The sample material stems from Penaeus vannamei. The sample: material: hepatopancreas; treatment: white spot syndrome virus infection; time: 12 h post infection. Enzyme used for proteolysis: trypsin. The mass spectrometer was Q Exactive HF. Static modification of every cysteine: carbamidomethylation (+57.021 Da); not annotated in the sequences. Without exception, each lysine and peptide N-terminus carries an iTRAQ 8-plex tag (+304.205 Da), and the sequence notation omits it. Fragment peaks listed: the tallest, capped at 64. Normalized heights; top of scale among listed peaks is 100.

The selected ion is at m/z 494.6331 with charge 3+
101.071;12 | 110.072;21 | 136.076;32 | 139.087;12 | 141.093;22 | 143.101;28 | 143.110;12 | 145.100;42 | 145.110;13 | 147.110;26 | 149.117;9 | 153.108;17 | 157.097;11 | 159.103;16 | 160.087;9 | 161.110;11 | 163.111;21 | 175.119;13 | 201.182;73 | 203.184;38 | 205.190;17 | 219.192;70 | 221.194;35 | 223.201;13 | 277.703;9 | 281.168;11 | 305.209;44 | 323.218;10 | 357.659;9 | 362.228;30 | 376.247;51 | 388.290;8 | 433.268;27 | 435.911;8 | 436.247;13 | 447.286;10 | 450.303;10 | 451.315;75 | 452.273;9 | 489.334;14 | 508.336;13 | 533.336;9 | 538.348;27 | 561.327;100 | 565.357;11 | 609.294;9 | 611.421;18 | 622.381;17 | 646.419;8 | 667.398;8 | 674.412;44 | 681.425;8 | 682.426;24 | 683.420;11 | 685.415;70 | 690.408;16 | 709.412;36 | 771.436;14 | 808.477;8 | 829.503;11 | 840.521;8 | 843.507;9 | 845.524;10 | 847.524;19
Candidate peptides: {"GAQIVSGNK": "99%"}
Elemental formula: C50[13C]14H112N18[15N]2O19 | Bond coverage: 8 of 8 | Observed mass: 1480.877 Da
Explained peaks:
* 561.33 = b3
* 451.32 = y1
* 305.21 = tag ion
* 674.41 = b4
* 709.41 = y4
* 362.23 = b1
* 433.27 = b2
* 622.38 = y3
* 101.07 = Q immonium
* 565.36 = y2
* 452.27 = y6-H2O^2
* 533.34 = a3
* 646.42 = a4
* 808.48 = y5